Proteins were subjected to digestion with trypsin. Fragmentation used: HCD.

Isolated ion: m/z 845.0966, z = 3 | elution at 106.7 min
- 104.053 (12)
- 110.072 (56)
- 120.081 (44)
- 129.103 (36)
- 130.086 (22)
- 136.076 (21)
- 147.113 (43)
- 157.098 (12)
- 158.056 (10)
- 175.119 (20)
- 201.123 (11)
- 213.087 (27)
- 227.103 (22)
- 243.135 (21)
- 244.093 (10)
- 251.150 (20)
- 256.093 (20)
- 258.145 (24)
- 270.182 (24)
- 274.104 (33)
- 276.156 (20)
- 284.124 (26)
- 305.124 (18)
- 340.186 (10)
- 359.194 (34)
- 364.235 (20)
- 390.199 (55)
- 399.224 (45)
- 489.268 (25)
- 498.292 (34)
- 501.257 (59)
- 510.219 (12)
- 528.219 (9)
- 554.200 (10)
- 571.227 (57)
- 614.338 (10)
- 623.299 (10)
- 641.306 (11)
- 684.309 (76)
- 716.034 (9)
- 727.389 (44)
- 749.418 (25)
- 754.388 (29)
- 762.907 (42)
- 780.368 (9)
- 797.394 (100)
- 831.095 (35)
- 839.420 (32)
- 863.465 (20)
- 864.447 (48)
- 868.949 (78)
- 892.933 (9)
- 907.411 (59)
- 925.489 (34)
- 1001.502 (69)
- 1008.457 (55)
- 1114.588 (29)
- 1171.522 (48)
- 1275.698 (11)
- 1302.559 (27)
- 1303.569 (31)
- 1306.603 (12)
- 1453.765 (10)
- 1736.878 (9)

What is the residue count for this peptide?
Residues: 21.

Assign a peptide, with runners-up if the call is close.
(carb)-NFEHLIPDAPELIHDFLVNEK - very strong

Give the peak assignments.
110.072 -> immonium H, 120.081 -> immonium F, 129.103 -> y1-H2O, 130.086 -> y1-NH3, 147.113 -> y1, 158.056 -> b1, 213.087 -> internal PD, 227.103 -> internal PE, 243.135 -> internal EL, 244.093 -> internal NE, 251.150 -> internal HL, 258.145 -> y2-H2O, 276.156 -> y2, 284.124 -> internal PDA, 305.124 -> b2, 340.186 -> internal PEL, 364.235 -> internal HLI, 390.199 -> y3, 489.268 -> y4, 501.257 -> y8++, 510.219 -> internal PDAPE, 554.200 -> b4-NH3, 571.227 -> b4, 614.338 -> y10++, 623.299 -> internal PDAPEL, 684.309 -> b5, 727.389 -> y12++, 749.418 -> y6, 754.388 -> y13-NH3++, 762.907 -> y13++, 780.368 -> b6-NH3, 797.394 -> b6, 839.420 -> parent-NH3+++, 864.447 -> y7, 868.949 -> y15++, 892.933 -> b15++, 925.489 -> y16++, 1001.502 -> y8, 1114.588 -> y9, 1306.603 -> b11, 1453.765 -> y12, 1736.878 -> y15

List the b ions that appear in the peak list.
b1, b2, b4, b5, b6, b11 and b15.